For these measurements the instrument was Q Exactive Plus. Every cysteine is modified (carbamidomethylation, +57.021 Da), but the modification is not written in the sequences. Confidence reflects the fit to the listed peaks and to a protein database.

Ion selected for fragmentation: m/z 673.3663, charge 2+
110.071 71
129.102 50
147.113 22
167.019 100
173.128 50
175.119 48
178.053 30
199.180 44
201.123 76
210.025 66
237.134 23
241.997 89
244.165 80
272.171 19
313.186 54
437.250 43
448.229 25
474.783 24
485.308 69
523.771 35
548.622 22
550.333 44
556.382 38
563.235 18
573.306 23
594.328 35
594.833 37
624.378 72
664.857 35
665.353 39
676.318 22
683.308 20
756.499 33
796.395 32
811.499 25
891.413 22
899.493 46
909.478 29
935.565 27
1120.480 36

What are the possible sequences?
TVVHLLSGKS(+79.97)PK (prob. 0.98)

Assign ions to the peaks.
[(147.113, "y1"), (244.165, "y2"), (683.308, "y6"), (796.395, "y7"), (909.478, "y8"), (523.771, "y9++"), (573.306, "y10++"), (201.123, "b2"), (437.250, "b4"), (550.333, "b5"), (935.565, "b9"), (129.102, "y1-H2O"), (313.186, "y3-H3PO4"), (811.499, "y8-H3PO4"), (474.783, "y9-H3PO4++"), (173.128, "a2"), (624.378, "precursor-H3PO4++"), (664.857, "precursor-NH3++"), (237.134, "internal-VH"), (110.071, "H immonium"), (665.353, "precursor-NH3++ 13C")]